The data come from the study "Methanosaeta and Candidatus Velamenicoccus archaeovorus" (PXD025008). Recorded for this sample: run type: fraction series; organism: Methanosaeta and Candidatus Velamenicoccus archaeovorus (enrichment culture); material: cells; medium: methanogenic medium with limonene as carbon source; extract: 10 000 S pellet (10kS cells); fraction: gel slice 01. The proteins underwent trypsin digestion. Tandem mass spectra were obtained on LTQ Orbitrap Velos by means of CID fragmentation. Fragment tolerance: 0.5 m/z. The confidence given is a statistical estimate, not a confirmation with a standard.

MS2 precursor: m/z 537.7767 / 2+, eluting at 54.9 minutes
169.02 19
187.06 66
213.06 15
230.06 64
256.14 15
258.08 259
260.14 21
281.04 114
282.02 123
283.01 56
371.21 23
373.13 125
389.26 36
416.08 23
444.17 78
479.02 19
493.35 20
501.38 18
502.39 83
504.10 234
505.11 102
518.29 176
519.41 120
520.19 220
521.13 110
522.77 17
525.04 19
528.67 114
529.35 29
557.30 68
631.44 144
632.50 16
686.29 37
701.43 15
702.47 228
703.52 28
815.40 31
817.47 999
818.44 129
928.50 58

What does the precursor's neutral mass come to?
By the relation M = (m/z − 1.00728) × 2, M is 1073.539 Da.

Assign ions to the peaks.
a2 230.06, b2 258.08, y2 260.14, y3-H2O 371.21, b3 373.13, y3 389.26, b4 444.17, y8-H2O(2+) 493.35, y8(2+) 502.39, y4 518.29, p-H2O(2+) 528.67, b5 557.30, y5 631.44, y5 iso1 632.50, b6 686.29, y6 702.47, y6 iso1 703.52, b7 815.40, y7 817.47, y7 iso1 818.44, b8 928.50

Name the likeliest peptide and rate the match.
AWDALEELK, probability 0.99

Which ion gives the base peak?
Peak at m/z 817.47, assigned y7: the last 7 residues (DALEELK), charge 1+.

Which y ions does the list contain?
y2, y3, y4, y5, y6, y7 and y8.